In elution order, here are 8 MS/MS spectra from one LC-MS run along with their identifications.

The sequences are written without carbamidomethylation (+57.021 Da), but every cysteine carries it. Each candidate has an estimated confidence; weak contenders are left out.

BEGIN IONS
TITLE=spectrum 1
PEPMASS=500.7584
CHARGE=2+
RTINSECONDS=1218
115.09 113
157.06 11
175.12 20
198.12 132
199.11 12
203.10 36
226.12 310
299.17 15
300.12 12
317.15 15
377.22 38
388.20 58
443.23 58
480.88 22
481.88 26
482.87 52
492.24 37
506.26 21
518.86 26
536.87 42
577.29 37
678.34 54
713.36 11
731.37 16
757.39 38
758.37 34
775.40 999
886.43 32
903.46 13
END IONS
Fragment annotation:
| m/z | ion |
|---|---|
| 175.12 | y1 |
| 377.22 | y3 |
| 506.26 | y4 |
| 577.29 | y5 |
| 678.34 | y6 |
| 775.40 | y7 |
| 388.20 | y7^2+ |
| 903.46 | y8 |
| 226.12 | b2 |
| 757.39 | y7-H2O |
| 758.37 | y7-NH3 |
| 886.43 | y8-NH3 |
| 443.23 | y8-H2O^2+ |
| 198.12 | a2 |
| 492.24 | p-NH3^2+ |
| 199.11 | internal PT |
| 203.10 | internal TT |
Putative peptide: PQPTAETTR
Estimated confidence: firm
Runners-up: none
Calculated monoisotopic mass: 999.4985 Da

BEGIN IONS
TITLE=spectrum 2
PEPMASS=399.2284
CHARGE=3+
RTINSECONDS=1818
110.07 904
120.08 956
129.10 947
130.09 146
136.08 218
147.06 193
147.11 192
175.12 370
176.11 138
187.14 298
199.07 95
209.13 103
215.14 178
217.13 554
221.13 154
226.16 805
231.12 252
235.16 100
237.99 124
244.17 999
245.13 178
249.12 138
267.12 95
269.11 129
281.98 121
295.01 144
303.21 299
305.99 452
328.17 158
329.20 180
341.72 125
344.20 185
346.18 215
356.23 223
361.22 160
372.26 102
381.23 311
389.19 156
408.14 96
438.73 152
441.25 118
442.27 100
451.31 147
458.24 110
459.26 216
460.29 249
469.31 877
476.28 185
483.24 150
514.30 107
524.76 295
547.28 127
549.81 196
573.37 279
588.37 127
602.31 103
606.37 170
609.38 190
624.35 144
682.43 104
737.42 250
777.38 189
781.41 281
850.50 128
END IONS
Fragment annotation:
| m/z | ion |
|---|---|
| 147.11 | y1 |
| 244.17 | y2 |
| 372.26 | y3 |
| 469.31 | y4 |
| 235.16 | y4^2+ |
| 606.37 | y5 |
| 737.42 | y6 |
| 850.50 | y7 |
| 476.28 | y8^2+ |
| 549.81 | y9^2+ |
| 245.13 | b2 |
| 346.18 | b3 |
| 459.26 | b4 |
| 129.10 | y1-H2O |
| 130.09 | y1-NH3 |
| 226.16 | y2-H2O |
| 451.31 | y4-H2O |
| 328.17 | b3-H2O |
| 441.25 | b4-H2O |
| 217.13 | a2 |
| 187.14 | internal TL-CO |
| 215.14 | internal TL |
| 221.13 | internal FT-CO |
| 231.12 | internal FT-H2O |
| 249.12 | internal FT |
| 269.11 | internal MH |
| 483.24 | internal TLMH |
| 110.07 | imm(H) |
| 120.08 | imm(F) |
Putative peptide: PFTLMHPKPK
Estimated confidence: firm
Runners-up: none
Calculated monoisotopic mass: 1194.6583 Da

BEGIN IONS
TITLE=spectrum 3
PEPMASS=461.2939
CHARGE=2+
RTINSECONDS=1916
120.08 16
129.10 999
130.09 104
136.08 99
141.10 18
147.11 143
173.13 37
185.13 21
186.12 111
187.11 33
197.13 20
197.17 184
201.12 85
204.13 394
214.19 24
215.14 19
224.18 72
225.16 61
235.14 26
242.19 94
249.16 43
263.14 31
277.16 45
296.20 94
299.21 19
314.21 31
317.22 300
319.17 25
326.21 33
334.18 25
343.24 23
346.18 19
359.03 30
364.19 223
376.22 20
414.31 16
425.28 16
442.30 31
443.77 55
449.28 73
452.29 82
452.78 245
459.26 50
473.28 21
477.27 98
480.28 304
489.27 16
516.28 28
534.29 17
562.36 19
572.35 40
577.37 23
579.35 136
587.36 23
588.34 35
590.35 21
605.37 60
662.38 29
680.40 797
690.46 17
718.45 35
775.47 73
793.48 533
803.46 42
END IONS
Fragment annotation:
| m/z | ion |
|---|---|
| 147.11 | y1 |
| 204.13 | y2 |
| 317.22 | y3 |
| 480.28 | y4 |
| 579.35 | y5 |
| 680.40 | y6 |
| 793.48 | y7 |
| 242.19 | b2 |
| 343.24 | b3 |
| 442.30 | b4 |
| 605.37 | b5 |
| 718.45 | b6 |
| 775.47 | b7 |
| 129.10 | y1-H2O |
| 130.09 | y1-NH3 |
| 186.12 | y2-H2O |
| 187.11 | y2-NH3 |
| 299.21 | y3-H2O |
| 662.38 | y6-H2O |
| 224.18 | b2-H2O |
| 225.16 | b2-NH3 |
| 326.21 | b3-NH3 |
| 425.28 | b4-NH3 |
| 587.36 | b5-H2O |
| 588.34 | b5-NH3 |
| 214.19 | a2 |
| 414.31 | a4 |
| 577.37 | a5 |
| 452.29 | p-H2O^2+ |
| 452.78 | p-NH3^2+ |
| 173.13 | internal TV-CO |
| 197.13 | internal LT-H2O |
| 201.12 | internal TV |
| 215.14 | internal LT |
| 235.14 | internal VY-CO |
| 249.16 | internal YL-CO |
| 263.14 | internal VY |
| 277.16 | internal YL |
| 296.20 | internal LTV-H2O |
| 314.21 | internal LTV |
| 334.18 | internal YLG |
| 346.18 | internal TVY-H2O |
| 364.19 | internal TVY |
| 376.22 | internal VYL |
| 477.27 | internal LTVY |
| 136.08 | imm(Y) |
Putative peptide: KLTVYLGK
Estimated confidence: firm
Runners-up: none
Calculated monoisotopic mass: 920.5695 Da

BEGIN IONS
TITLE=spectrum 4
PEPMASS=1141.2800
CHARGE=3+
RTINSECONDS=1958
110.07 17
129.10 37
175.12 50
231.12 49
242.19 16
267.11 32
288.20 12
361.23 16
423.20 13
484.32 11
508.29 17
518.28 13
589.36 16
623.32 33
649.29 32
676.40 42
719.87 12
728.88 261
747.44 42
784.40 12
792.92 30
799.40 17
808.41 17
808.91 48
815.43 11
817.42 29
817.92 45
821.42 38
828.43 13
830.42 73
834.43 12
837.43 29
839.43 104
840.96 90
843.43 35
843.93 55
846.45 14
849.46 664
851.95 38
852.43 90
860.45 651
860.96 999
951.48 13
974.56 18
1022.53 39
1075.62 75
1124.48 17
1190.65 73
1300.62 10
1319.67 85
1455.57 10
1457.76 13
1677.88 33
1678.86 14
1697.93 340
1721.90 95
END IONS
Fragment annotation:
| m/z | ion |
|---|---|
| 175.12 | y1 |
| 288.20 | y2 |
| 589.36 | y5 |
| 676.40 | y6 |
| 747.44 | y7 |
| 974.56 | y9 |
| 1075.62 | y10 |
| 1190.65 | y11 |
| 1319.67 | y12 |
| 728.88 | y13^2+ |
| 792.92 | y14^2+ |
| 1697.93 | y15 |
| 849.46 | y15^2+ |
| 484.32 | y4-H2O |
| 719.87 | y13-H2O^2+ |
| 784.40 | y14-NH3^2+ |
| 840.96 | y15-NH3^2+ |
| 508.29 | internal LKHE |
| 110.07 | imm(H) |
Putative peptide: [Acetyl]-ILAASCQKRGLALDGKLKHEDTNLASSTIIR
Estimated confidence: good
Runners-up: none
Calculated monoisotopic mass: 3420.8511 Da

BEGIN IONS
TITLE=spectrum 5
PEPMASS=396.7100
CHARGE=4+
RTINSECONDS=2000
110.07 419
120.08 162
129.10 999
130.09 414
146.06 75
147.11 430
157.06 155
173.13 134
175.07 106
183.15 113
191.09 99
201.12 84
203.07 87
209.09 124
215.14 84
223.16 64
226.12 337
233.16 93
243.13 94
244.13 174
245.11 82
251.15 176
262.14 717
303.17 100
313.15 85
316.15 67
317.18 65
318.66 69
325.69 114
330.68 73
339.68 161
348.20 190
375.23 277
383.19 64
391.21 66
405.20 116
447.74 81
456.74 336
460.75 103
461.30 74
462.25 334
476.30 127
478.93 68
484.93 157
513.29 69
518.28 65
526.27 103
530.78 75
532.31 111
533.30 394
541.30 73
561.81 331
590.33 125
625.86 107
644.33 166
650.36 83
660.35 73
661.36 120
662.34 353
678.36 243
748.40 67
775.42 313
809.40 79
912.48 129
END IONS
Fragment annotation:
| m/z | ion |
|---|---|
| 147.11 | y1 |
| 262.14 | y2 |
| 375.23 | y3 |
| 462.25 | y4 |
| 533.30 | y5 |
| 662.34 | y6 |
| 775.42 | y7 |
| 912.48 | y8 |
| 456.74 | y8^2+ |
| 513.29 | y9^2+ |
| 561.81 | y10^2+ |
| 625.86 | y11^2+ |
| 484.93 | y13^3+ |
| 809.40 | b7 |
| 405.20 | b7^2+ |
| 526.27 | b9^2+ |
| 129.10 | y1-H2O |
| 130.09 | y1-NH3 |
| 244.13 | y2-H2O |
| 245.11 | y2-NH3 |
| 644.33 | y6-H2O |
| 447.74 | y8-H2O^2+ |
| 191.09 | a2 |
| 173.13 | internal SL-CO |
| 175.07 | internal SD-CO |
| 201.12 | internal SL |
| 203.07 | internal SD |
| 215.14 | internal LE-CO |
| 223.16 | internal LH-CO |
| 243.13 | internal LE |
| 251.15 | internal LH |
| 316.15 | internal SLD |
| 348.20 | internal PLH |
| 476.30 | internal KPLH |
| 590.33 | internal PLHLE |
| 661.36 | internal PLHLEA |
| 110.07 | imm(H) |
Putative peptide: MSDKPLHLEASLDK
Estimated confidence: firm
Runners-up: none
Calculated monoisotopic mass: 1582.8025 Da

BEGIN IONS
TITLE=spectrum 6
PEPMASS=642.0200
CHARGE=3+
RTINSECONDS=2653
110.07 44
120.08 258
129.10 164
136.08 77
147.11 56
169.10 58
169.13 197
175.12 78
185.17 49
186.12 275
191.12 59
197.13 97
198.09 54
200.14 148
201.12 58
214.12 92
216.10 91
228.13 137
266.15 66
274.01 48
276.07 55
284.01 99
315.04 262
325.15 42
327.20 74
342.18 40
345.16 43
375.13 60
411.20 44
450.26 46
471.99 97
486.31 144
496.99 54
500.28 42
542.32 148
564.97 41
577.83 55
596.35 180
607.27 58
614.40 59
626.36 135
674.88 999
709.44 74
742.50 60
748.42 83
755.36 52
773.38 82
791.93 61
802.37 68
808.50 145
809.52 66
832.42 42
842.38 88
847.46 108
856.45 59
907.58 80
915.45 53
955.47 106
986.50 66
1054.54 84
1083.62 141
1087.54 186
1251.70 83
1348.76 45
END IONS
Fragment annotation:
| m/z | ion |
|---|---|
| 175.12 | y1 |
| 486.31 | y4 |
| 614.40 | y5 |
| 742.50 | y6 |
| 1083.62 | y9 |
| 542.32 | y9^2+ |
| 577.83 | y10^2+ |
| 1251.70 | y11 |
| 626.36 | y11^2+ |
| 1348.76 | y12 |
| 674.88 | y12^2+ |
| 748.42 | y13^2+ |
| 791.93 | y14^2+ |
| 214.12 | b2 |
| 342.18 | b3 |
| 847.46 | y15-NH3^2+ |
| 325.15 | b3-NH3 |
| 411.20 | b4-H2O |
| 186.12 | a2 |
| 169.10 | internal PA |
| 198.09 | internal QS-H2O |
| 200.14 | internal VQ-CO |
| 216.10 | internal QS |
| 228.13 | internal VQ |
| 266.15 | internal PPA |
| 607.27 | internal PPAPED |
| 120.08 | imm(F) |
Putative peptide: NVQSFPPAPEDKKPLTR
Estimated confidence: firm
Runners-up: none
Calculated monoisotopic mass: 1923.0214 Da

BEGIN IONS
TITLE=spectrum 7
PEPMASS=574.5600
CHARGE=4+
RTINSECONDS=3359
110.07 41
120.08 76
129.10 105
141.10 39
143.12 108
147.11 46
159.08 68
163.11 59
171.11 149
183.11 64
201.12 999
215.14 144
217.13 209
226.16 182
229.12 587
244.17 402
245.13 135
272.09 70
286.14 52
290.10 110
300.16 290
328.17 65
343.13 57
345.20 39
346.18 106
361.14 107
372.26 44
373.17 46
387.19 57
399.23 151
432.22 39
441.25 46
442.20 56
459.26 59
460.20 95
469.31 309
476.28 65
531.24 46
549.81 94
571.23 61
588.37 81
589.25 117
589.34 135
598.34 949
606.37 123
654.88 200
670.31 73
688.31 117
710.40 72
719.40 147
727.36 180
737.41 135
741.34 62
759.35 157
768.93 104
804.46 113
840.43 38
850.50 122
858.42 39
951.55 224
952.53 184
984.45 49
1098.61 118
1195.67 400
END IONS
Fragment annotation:
| m/z | ion |
|---|---|
| 147.11 | y1 |
| 244.17 | y2 |
| 372.26 | y3 |
| 469.31 | y4 |
| 606.37 | y5 |
| 737.41 | y6 |
| 850.50 | y7 |
| 951.55 | y8 |
| 476.28 | y8^2+ |
| 1098.61 | y9 |
| 549.81 | y9^2+ |
| 1195.67 | y10 |
| 598.34 | y10^2+ |
| 399.23 | y10^3+ |
| 654.88 | y11^2+ |
| 719.40 | y12^2+ |
| 768.93 | y13^2+ |
| 804.46 | y14^2+ |
| 229.12 | b2 |
| 300.16 | b3 |
| 387.19 | b4 |
| 589.25 | b6 |
| 688.31 | b7 |
| 759.35 | b8 |
| 858.42 | b9 |
| 129.10 | y1-H2O |
| 226.16 | y2-H2O |
| 710.40 | y12-H2O^2+ |
| 571.23 | b6-H2O |
| 670.31 | b7-H2O |
| 741.34 | b8-H2O |
| 201.12 | a2 |
| 143.12 | internal VA-CO |
| 159.08 | internal AS |
| 171.11 | internal VA |
| 215.14 | internal TL |
| 217.13 | internal PF-CO |
| 245.13 | internal PF |
| 272.09 | internal SSD-H2O |
| 286.14 | internal DVA |
| 290.10 | internal SSD |
| 328.17 | internal PFT-H2O |
| 346.18 | internal PFT |
| 361.14 | internal ASSD |
| 373.17 | internal SDVA |
| 459.26 | internal LPFT |
| 727.36 | internal PFTLMH |
| 110.07 | imm(H) |
| 120.08 | imm(F) |
Putative peptide: DLASSDVAVELPFTLMHPKPK
Estimated confidence: firm
Runners-up: none
Calculated monoisotopic mass: 2294.1981 Da

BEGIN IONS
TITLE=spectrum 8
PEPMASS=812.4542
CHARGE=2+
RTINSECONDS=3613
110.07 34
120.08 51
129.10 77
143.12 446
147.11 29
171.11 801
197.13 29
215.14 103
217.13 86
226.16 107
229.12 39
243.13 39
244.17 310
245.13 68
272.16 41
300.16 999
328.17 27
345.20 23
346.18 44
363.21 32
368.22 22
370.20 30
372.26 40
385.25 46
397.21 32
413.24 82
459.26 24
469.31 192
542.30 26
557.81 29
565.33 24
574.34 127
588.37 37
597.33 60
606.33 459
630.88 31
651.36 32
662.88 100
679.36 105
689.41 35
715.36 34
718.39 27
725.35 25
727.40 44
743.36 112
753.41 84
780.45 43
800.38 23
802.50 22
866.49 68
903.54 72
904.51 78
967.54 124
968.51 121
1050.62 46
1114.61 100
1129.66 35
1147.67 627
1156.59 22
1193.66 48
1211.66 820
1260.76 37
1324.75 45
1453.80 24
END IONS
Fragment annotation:
| m/z | ion |
|---|---|
| 147.11 | y1 |
| 244.17 | y2 |
| 372.26 | y3 |
| 469.31 | y4 |
| 753.41 | y6 |
| 866.49 | y7 |
| 967.54 | y8 |
| 1114.61 | y9 |
| 557.81 | y9^2+ |
| 1211.66 | y10 |
| 606.33 | y10^2+ |
| 1324.75 | y11 |
| 662.88 | y11^2+ |
| 1453.80 | y12 |
| 727.40 | y12^2+ |
| 171.11 | b2 |
| 300.16 | b3 |
| 413.24 | b4 |
| 129.10 | y1-H2O |
| 226.16 | y2-H2O |
| 689.41 | y6-CH4SO |
| 802.50 | y7-CH4SO |
| 903.54 | y8-CH4SO |
| 1050.62 | y9-CH4SO |
| 1147.67 | y10-CH4SO |
| 1193.66 | y10-H2O |
| 574.34 | y10-CH4SO^2+ |
| 597.33 | y10-H2O^2+ |
| 630.88 | y11-CH4SO^2+ |
| 718.39 | y12-H2O^2+ |
| 143.12 | a2 |
| 272.16 | a3 |
| 385.25 | a4 |
| 780.45 | p-CH4SO^2+ |
| 197.13 | internal TL-H2O |
| 215.14 | internal TL |
| 217.13 | internal PF-CO |
| 229.12 | internal VE |
| 243.13 | internal EL |
| 245.13 | internal PF |
| 328.17 | internal PFT-H2O |
| 346.18 | internal PFT |
| 363.21 | internal HPK |
| 459.26 | internal LPFT |
| 743.36 | internal PFTLM[Oxidation]H |
| 110.07 | imm(H) |
| 120.08 | imm(F) |
Putative peptide: AVELPFTLM[Oxidation]HPKPK
Estimated confidence: firm
Runners-up: none
Calculated monoisotopic mass: 1622.8854 Da

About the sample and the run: Species: Homo sapiens. Peptides were fragmented with HCD.